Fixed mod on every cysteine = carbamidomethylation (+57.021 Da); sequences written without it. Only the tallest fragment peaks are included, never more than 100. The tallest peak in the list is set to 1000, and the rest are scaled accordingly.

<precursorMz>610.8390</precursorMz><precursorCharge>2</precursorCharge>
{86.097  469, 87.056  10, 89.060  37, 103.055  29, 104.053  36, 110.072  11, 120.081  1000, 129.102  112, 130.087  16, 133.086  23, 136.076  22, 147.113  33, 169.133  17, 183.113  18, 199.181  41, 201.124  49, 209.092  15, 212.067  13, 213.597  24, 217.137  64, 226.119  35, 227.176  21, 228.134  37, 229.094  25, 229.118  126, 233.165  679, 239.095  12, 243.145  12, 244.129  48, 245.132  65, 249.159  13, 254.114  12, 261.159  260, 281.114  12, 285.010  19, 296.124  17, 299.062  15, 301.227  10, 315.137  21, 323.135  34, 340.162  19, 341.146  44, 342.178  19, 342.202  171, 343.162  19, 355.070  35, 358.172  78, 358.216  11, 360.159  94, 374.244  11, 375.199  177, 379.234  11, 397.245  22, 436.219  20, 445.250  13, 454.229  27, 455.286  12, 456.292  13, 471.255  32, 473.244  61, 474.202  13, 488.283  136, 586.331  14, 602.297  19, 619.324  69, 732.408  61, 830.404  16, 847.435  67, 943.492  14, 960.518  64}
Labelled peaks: Imm-F at 120.081; a2 at 233.165; Imm-L/I at 86.097; b2 at 261.159; y3 at 375.199; internal LLD at 342.202; y4 at 488.283; internal LD at 229.118; y1-H2O at 129.102; internal DLM at 360.159; y3-NH3 at 358.172; y5 at 619.324; y7 at 847.435; internal LM at 245.132; internal LM-CO at 217.137; b8 at 960.518; internal LDLM at 473.244; y6 at 732.408; internal LD-CO at 201.124; y2-NH3 at 244.129; internal LL-CO at 199.181; internal LN at 228.134; Imm-M at 104.053; y1 at 147.113; b4-H2O at 471.255; internal NN at 229.094; internal LL at 227.176; internal LNN at 342.178; y5-NH3 at 602.297; y7-NH3 at 830.404; y1-NH3 at 130.087; b8-NH3 at 943.492; internal LLDL at 455.286; y2-H2O at 243.145; internal LML at 358.216; b3 at 374.244; Imm-N at 87.056
What it could be: {"FLLDLMLNNK": "almost certain, 99%"}
Calculated monoisotopic mass: 1219.6635 Da
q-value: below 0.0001
Neutral mass: 1219.663 Da

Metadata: The specimen is from Staphylococcus aureus. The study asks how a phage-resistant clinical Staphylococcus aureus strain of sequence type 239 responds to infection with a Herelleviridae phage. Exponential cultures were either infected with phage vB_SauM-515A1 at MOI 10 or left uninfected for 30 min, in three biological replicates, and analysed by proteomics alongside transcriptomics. The sample: strain: SA191REV (sequence type 239); material: cells; medium: LB. enzyme=trypsin. Acquired on Q Exactive HF.